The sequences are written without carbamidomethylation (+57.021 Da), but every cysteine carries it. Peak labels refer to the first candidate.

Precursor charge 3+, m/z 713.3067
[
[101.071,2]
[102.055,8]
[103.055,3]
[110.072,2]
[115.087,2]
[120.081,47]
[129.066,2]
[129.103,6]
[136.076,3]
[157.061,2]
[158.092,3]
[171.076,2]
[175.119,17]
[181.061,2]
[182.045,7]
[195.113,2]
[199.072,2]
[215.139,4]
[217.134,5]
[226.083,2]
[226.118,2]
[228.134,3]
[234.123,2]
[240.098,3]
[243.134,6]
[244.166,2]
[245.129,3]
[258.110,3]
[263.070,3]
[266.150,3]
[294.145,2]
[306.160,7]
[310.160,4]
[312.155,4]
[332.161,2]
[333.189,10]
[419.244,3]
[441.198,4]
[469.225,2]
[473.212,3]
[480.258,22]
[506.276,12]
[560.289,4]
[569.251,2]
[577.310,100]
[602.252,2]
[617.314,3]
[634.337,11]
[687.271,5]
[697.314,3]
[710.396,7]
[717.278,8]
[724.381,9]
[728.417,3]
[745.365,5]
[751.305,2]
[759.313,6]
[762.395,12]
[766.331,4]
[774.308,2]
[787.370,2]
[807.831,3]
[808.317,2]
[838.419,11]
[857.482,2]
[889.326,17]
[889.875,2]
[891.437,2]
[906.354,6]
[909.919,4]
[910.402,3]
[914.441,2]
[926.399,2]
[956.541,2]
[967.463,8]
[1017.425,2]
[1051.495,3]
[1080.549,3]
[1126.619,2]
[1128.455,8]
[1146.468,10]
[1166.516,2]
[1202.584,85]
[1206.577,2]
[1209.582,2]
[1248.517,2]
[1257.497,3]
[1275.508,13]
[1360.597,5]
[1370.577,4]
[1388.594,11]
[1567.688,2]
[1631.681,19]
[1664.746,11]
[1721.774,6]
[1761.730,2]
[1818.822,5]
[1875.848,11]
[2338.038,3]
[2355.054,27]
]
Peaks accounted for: y1 +R = 175.119 | y7 = 914.441 | y8 +H = 1051.495 | y9 +D = 1166.516 | y12 +CQI = 1567.688 | y13 +P = 1664.746 | y14 +G = 1721.774 | y15 +P = 1818.822 | y15^2 = 909.919 | y16 +G = 1875.848 | b2 +DM[Oxidation] = 263.070 | y1-17 = 158.092 | b2-64 = 199.072 | imm. Q = 101.071 | imm. E = 102.055 | imm. H = 110.072 | imm. F = 120.081
Candidate: DM[Oxidation]GPGPCQIDHQTEFSFR
Confidence: near certain
Modified residues: oxidation on M2
Formula: C90H132N26O31S2
Calculated monoisotopic mass: 2136.8993 Da
Error: -0.5 ppm
Matched intensity: 18%
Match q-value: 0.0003
From protein: Golgi/lysosome glycoprotein 1 (Tb08.26N11.310, Q581Z5)
Residues: 73-90
Taxon: Trypanosoma brucei
Observed mass: 2136.898 Da
Order not shown by the fragments: D1-M2, C7-I9, Q12-F17

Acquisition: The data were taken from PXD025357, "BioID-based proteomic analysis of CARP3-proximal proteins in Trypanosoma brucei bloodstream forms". Sample: Trypanosoma brucei. Protease used: trypsin. Instrument used: Q Exactive. Fragment peaks have been charge-reduced to 1+ wherever their charge could be determined.